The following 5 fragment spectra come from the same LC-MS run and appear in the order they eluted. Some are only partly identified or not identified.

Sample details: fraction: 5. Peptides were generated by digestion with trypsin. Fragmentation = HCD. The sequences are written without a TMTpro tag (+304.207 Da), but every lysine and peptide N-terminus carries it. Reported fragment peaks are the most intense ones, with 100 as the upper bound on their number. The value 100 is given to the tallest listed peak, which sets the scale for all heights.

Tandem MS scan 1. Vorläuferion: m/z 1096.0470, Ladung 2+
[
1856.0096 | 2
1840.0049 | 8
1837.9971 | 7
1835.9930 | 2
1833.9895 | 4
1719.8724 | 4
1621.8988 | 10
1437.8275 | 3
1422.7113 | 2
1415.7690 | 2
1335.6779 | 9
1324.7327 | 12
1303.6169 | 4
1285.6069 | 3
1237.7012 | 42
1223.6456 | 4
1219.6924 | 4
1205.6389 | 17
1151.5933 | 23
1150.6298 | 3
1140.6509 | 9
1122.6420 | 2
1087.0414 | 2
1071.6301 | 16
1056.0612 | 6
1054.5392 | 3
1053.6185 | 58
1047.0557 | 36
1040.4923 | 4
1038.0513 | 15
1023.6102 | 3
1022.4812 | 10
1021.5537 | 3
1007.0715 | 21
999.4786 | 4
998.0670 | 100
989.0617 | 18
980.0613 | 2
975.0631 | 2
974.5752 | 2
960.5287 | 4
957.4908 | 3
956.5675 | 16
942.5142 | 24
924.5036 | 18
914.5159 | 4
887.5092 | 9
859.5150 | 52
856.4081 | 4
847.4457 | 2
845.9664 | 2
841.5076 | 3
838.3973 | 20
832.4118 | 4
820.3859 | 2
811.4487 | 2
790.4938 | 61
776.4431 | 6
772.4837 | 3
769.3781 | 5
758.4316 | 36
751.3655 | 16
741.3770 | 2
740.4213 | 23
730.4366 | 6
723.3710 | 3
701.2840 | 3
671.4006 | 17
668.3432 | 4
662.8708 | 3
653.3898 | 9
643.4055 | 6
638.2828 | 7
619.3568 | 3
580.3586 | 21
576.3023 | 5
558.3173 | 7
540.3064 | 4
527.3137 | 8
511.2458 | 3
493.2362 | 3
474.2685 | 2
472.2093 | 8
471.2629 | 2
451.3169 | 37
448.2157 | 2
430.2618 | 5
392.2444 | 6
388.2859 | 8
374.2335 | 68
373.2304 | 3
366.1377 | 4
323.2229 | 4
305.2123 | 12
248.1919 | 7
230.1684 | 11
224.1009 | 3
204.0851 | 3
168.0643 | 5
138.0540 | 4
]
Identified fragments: 451.3169 = y1 +K | 580.3586 = y2 +E | 790.4938 = y4 +PI | 957.4908 = y5 +S(+79.97) | 1054.5392 = y6 +P | 1151.5933 = y7 +P | 576.3023 = y7^2 | 1335.6779 = y9 +PS | 668.3432 = y9^2 | 1422.7113 = y10 +S | 1719.8724 = y13 +PSL | 472.2093 = b1 +S(+79.97) | 769.3781 = b4 +PSL | 856.4081 = b5 +S | 1040.4923 = b7 +PS | 772.4837 = y4-H2O | 859.5150 = y5-H3PO4 | 956.5675 = y6-H3PO4 | 1053.6185 = y7-H3PO4 | 527.3137 = y7-H3PO4^2 | 1140.6509 = y8-H3PO4 | 1237.7012 = y9-H3PO4 | 619.3568 = y9-H3PO4^2 | 1324.7327 = y10-H3PO4 | 662.8708 = y10-H3PO4^2 | 1437.8275 = y11-H3PO4 | 1621.8988 = y13-H3PO4 | 811.4487 = y13-H3PO4^2 | 558.3173 = b3-H3PO4 | 638.2828 = b3-H2O | 671.4006 = b4-H3PO4 | 751.3655 = b4-H2O | 758.4316 = b5-H3PO4 | 838.3973 = b5-H2O | 942.5142 = b7-H3PO4 | 1022.4812 = b7-H2O | 1303.6169 = b10-H3PO4 | 741.3770 = a4 | 1047.0557 = precursor-H3PO4^2 | 1087.0414 = precursor-H2O^2 | 701.2840 = int. PPS(+79.97)PIE | 305.2123 = cleaved tag
Peptide candidates:
  S(+79.97)PSLSPSPPS(+79.97)PIEK [leaning]
  S(+79.97)PSLSPSPPS(+79.97)PLEK [doubtful]

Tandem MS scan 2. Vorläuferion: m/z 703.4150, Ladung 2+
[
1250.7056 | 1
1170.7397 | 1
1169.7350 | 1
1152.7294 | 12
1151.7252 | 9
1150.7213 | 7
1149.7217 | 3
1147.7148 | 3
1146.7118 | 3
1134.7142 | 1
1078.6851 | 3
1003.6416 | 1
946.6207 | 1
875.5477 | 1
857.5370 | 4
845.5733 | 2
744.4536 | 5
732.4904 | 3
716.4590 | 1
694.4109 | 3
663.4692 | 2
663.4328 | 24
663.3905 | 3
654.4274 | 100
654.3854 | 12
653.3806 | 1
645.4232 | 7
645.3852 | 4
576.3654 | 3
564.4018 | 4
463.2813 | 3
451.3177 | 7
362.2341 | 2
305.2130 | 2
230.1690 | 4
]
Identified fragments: 451.3177 = y1 +K | 564.4018 = y2 +L | 663.4692 = y3 +V | 362.2341 = b1 +G | 463.2813 = b2 +T | 576.3654 = b3 +L | 732.4904 = y4-H3PO4 | 845.5733 = y5-H3PO4 | 946.6207 = y6-H3PO4 | 645.3852 = b4-H3PO4 | 744.4536 = b5-H3PO4 | 857.5370 = b6-H3PO4 | 654.4274 = precursor-H3PO4^2 | 694.4109 = precursor-H2O^2 | 305.2130 = cleaved tag
Peptide candidates:
  GTLS(+79.97)VLK [confident]
PTMs: phosphorylation on S4; Explained intensity: 59%; Backbone bonds with an ion: 6 of 6

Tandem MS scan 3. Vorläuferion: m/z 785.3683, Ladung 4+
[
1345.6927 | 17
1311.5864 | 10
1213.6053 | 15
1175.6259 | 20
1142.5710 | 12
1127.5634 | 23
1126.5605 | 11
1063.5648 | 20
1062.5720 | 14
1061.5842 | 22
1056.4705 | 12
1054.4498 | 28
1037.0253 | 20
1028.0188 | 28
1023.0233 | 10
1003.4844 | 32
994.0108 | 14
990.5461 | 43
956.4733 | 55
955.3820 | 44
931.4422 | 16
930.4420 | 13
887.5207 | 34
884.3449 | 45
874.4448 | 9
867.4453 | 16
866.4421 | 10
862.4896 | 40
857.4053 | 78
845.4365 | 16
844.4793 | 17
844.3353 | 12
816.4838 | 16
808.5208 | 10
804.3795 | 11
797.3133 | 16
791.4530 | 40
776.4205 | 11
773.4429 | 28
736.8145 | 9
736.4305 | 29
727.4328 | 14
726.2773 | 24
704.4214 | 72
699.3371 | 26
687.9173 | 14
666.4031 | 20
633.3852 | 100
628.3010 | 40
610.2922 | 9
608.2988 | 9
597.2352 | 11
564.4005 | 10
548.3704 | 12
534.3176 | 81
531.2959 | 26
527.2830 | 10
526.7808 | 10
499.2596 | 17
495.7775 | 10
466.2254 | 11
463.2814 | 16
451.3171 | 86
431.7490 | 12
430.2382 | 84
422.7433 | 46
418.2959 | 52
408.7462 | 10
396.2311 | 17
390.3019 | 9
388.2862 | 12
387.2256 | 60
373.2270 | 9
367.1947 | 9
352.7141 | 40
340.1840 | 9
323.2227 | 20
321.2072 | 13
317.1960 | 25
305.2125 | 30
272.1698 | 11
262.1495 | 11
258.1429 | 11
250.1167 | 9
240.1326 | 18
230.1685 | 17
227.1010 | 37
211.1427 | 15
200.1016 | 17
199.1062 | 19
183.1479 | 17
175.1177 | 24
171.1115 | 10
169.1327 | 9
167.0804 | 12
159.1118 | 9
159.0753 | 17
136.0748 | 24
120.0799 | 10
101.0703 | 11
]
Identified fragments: 175.1177 = y1 +R | 262.1495 = y2 +S | 430.2382 = y4 +PA | 597.2352 = y5 +S(+79.97) | 726.2773 = y6 +E | 797.3133 = y7 +A | 884.3449 = y8 +S | 955.3820 = y9 +A | 1054.4498 = y10 +V | 1311.5864 = y13 +ASV | 463.2814 = b2 +GT | 534.3176 = b3 +A | 633.3852 = b4 +V | 704.4214 = b5 +A | 791.4530 = b6 +S | 862.4896 = b7 +A | 990.5461 = b8 +Q | 1061.5842 = b9 +A | 1175.6259 = b10 +N | 499.2596 = y5-H3PO4 | 628.3010 = y6-H3PO4 | 699.3371 = y7-H3PO4 | 857.4053 = y9-H3PO4 | 956.4733 = y10-H3PO4 | 1142.5710 = y12-H3PO4 | 1213.6053 = y13-H3PO4 | 773.4429 = b6-H2O | 844.4793 = b7-H2O | 1345.6927 = b12-H3PO4 | 159.0753 = int. AS | 171.1115 = int. AV | 199.1062 = int. PT | 200.1016 = int. AQ | 240.1326 = int. VAS-H2O | 258.1429 = int. VAS | 101.0703 = immonium Q | 305.2125 = cleaved tag
Peptide candidates:
  GTAVASAQANST(+79.97)PTSVASVVASAES(+79.97)PASR [tentative]
  GTAVASAQANS(+79.97)TPTSVASVVASAES(+79.97)PASR [doubtful]
  GTAVASAQANSTPTS(+79.97)VASVVASAES(+79.97)PASR [doubtful]
  GTAVASAQANSTPT(+79.97)SVASVVASAES(+79.97)PASR [doubtful]

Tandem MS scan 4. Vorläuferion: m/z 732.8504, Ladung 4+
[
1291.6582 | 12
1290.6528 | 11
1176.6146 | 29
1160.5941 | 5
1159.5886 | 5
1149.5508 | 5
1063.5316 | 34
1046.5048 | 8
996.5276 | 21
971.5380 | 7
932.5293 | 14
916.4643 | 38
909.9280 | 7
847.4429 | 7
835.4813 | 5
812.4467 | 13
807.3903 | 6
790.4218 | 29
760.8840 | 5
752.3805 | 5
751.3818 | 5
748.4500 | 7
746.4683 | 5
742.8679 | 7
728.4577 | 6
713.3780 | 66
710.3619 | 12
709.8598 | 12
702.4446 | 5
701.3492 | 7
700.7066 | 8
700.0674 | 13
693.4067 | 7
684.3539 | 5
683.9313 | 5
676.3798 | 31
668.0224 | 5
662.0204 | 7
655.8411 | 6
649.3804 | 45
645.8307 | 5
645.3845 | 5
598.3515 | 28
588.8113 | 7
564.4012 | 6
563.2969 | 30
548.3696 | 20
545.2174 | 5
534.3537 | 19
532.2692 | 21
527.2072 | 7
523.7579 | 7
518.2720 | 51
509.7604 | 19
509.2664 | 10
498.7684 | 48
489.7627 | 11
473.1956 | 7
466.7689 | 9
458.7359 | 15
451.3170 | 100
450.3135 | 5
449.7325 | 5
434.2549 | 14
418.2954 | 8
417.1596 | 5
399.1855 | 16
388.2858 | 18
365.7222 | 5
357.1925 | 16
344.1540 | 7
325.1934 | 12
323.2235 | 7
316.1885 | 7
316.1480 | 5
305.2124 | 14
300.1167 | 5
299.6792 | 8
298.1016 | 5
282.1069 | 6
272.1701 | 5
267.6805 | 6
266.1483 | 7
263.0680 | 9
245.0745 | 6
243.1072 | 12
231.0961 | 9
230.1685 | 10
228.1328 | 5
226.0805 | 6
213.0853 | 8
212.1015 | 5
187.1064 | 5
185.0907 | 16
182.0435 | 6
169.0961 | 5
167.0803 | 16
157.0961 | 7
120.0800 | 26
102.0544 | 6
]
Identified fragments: 451.3170 = y1 +K | 598.3515 = y2 +M(+15.99) | 299.6792 = y2^2 | 713.3780 = y3 +D | 357.1925 = y3^2 | 812.4467 = y4 +V | 996.5276 = y6 +PS | 498.7684 = y6^2 | 434.2549 = b1 +E | 563.2969 = b2 +E | 676.3798 = b3 +L | 790.4218 = b4 +N | 847.4429 = b5 +G | 534.3537 = y2-CH4SO | 267.6805 = y2-CH4SO^2 | 649.3804 = y3-CH4SO | 325.1934 = y3-CH4SO^2 | 748.4500 = y4-CH4SO | 835.4813 = y5-CH4SO | 932.5293 = y6-CH4SO | 466.7689 = y6-CH4SO^2 | 489.7627 = y6-H2O^2 | 916.4643 = b6-H3PO4 | 1063.5316 = b7-H3PO4 | 1176.6146 = b8-H3PO4 | 1290.6528 = b9-H3PO4 | 157.0961 = int. PS-CO | 167.0803 = int. PS-H2O | 169.0961 = int. SV-H2O | 185.0907 = int. PS | 187.1064 = int. SV | 213.0853 = int. DP | 228.1328 = int. LN | 231.0961 = int. TE | 243.1072 = int. NQ | 263.0680 = int. DM(+15.99) | 282.1069 = int. DPS-H2O | 300.1167 = int. DPS | 344.1540 = int. NQT | 399.1855 = int. DPSV | 417.1596 = int. TEAD | 473.1956 = int. NQTE | 102.0544 = immonium E | 120.0800 = immonium F | 305.2124 = cleaved tag | 1291.6582 = b9-H3PO4 iso1
Peptide candidates:
  EELNGS(+79.97)FLNQTEADPSVDM(+15.99)K [confident]
PTMs: phosphorylation on S6 and oxidation on M19; Explained intensity: 65%; Backbone bonds with an ion: 10 of 19

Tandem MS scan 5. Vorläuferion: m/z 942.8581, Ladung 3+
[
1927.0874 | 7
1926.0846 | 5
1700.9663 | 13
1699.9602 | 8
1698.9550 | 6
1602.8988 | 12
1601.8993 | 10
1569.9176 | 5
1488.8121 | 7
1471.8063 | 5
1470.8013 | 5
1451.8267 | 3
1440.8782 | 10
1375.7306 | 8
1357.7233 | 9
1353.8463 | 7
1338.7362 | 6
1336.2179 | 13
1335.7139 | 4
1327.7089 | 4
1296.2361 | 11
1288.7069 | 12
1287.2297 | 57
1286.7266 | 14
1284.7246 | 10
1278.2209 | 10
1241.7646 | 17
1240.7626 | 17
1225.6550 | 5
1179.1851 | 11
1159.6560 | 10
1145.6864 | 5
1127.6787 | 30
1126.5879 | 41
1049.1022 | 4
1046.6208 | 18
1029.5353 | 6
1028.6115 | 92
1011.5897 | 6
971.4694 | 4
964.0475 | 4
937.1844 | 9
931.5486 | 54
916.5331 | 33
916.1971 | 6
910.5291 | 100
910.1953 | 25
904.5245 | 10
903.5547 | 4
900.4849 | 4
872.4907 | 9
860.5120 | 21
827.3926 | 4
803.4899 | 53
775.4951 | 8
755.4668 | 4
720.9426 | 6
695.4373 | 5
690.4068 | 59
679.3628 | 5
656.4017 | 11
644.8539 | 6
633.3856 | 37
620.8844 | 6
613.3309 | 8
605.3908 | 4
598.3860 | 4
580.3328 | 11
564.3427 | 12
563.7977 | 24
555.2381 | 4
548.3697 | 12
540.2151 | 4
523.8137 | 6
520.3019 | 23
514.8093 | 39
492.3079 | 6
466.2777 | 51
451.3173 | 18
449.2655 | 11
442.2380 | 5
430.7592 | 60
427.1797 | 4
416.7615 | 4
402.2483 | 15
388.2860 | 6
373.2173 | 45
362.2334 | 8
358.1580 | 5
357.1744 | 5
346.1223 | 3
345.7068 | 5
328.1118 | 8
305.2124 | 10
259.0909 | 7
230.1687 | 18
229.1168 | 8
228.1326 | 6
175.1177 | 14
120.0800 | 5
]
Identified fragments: 175.1177 = y1 +R | 373.2173 = y3 +PT | 540.2151 = y4 +S(+79.97) | 1029.5353 = y6 +GK | 1126.5879 = y7 +P | 563.7977 = y7^2 | 1225.6550 = y8 +V | 613.3309 = y8^2 | 1338.7362 = y9 +I | 1451.8267 = y10 +L | 362.2334 = b1 +G | 449.2655 = b2 +S | 520.3019 = b3 +A | 633.3856 = b4 +L | 690.4068 = b5 +G | 803.4899 = b6 +I | 860.5120 = b7 +G | 931.5486 = b8 +A | 1159.6560 = b10 +VE | 1288.7069 = b11 +E | 1375.7306 = b12 +S | 1488.8121 = b13 +L | 1601.8993 = b14 +I | 1700.9663 = b15 +V | 442.2380 = y4-H3PO4 | 1028.6115 = y7-H3PO4 | 514.8093 = y7-H3PO4^2 | 1127.6787 = y8-H3PO4 | 564.3427 = y8-H3PO4^2 | 1240.7626 = y9-H3PO4 | 620.8844 = y9-H3PO4^2 | 1353.8463 = y10-H3PO4 | 1440.8782 = y11-H3PO4 | 720.9426 = y11-H3PO4^2 | 1569.9176 = y12-H3PO4 | 1698.9550 = y13-H3PO4 | 1926.0846 = y16-H3PO4 | 1357.7233 = b12-H2O | 1470.8013 = b13-H2O | 492.3079 = a3 | 605.3908 = a4 | 775.4951 = a6 | 903.5547 = a8 | 910.1953 = precursor-H3PO4^3 | 937.1844 = precursor-NH3^3 | 228.1326 = int. GIG | 229.1168 = int. VE | 259.0909 = int. EE | 328.1118 = int. EES-H2O | 346.1223 = int. EES | 357.1744 = int. GAVE | 358.1580 = int. VEE | 305.2124 = cleaved tag | 1241.7646 = y9-H3PO4 iso1 | 1471.8063 = b13-H2O iso1 | 1602.8988 = b14 iso1 | 1699.9602 = y13-H3PO4 iso1 | 1927.0874 = y16-H3PO4 iso1
Peptide candidates:
  GSALGIGAVEESLIVPGKS(+79.97)PTR [confident]
PTMs: phosphorylation on S19; Explained intensity: 60%; Backbone bonds with an ion: 18 of 21